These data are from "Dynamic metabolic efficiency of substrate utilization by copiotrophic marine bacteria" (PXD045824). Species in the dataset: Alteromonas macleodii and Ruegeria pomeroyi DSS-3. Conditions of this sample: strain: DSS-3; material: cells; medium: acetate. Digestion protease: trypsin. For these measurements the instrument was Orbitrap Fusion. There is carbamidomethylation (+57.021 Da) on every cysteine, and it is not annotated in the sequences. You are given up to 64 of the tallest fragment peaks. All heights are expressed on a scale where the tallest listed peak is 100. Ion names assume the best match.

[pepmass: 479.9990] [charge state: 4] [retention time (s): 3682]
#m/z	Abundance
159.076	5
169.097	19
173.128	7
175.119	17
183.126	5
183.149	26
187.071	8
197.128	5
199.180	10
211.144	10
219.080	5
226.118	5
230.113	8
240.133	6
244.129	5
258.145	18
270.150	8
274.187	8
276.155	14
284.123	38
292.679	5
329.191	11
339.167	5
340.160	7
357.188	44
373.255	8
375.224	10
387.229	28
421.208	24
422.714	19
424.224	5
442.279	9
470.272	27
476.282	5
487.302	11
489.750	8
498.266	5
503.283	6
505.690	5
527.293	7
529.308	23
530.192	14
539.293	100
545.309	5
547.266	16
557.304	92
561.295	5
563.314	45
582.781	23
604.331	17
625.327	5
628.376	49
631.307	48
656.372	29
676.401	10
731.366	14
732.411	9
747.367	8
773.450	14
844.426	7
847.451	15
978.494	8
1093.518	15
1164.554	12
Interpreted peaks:
mz,ion
539.293,b5-H2O
557.304,b5
628.376,a6
631.307,y11++
357.188,b3
284.123,internal-PAD
656.372,b6
470.272,b4
421.208,y11+++
582.781,y10++
529.308,a5
169.097,internal-PA
258.145,y2-H2O
604.331,y5
547.266,y9++
847.451,y7
1093.518,y9
530.192,internal-PADMD
276.155,y2
1164.554,y10
329.191,a3
375.224,y3
442.279,a4
489.750,y8++
978.494,y8
187.071,internal-AD
270.150,b5-H2O++
230.113,internal-TQ
340.160,b3-NH3
503.283,y4
159.076,internal-AD-CO
197.128,internal-VP
244.129,internal-DK
Proposed peptides: {"RAEISVPADMDKTQVEK": "secure"}
Mods: none; Intensity explained: 69%; Backbone bonds with an ion: 12 of 16; From protein: Leucine--tRNA ligase (leuS, Q5LMY0); Residues: 804-820; Neutral mass: 1915.967 Da; Stretches of unproven order: R1-E3, D11-K12, E16-K17